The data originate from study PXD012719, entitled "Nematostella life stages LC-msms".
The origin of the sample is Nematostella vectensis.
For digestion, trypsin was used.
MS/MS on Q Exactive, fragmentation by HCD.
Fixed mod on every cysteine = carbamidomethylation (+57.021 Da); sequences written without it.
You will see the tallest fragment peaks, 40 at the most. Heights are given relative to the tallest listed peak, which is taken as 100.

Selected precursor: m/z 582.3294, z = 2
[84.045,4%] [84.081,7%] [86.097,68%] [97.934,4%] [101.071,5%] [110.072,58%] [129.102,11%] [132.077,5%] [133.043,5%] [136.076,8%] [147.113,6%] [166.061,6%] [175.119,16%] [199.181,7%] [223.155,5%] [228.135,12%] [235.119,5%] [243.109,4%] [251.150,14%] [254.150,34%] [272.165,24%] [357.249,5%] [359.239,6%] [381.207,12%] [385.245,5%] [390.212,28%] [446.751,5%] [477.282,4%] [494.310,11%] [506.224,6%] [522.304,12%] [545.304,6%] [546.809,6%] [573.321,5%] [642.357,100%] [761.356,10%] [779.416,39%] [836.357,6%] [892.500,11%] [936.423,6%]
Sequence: ASIIHPGEAIR, probability 0.99
PTMs: none
Molecular formula: C51H86N16O15
Precursor error: -1.4 ppm
Explained intensity: 77%
Precursor neutral mass: 1162.644 Da
Peak annotations:
  84.045 immonium E-18
  86.097 immonium L/I
  110.072 immonium H
  175.119 y1
  223.155 internal IH-28
  235.119 internal HP
  251.150 internal IH
  254.150 b3-18
  357.249 a4
  359.239 y3
  381.207 y7-18^2
  385.245 b4
  390.212 y7^2
  446.751 y8^2
  494.310 a5
  522.304 b5
  545.304 y5
  546.809 y10^2
  573.321 parent-18^2
  642.357 y6
  779.416 y7
  892.500 y8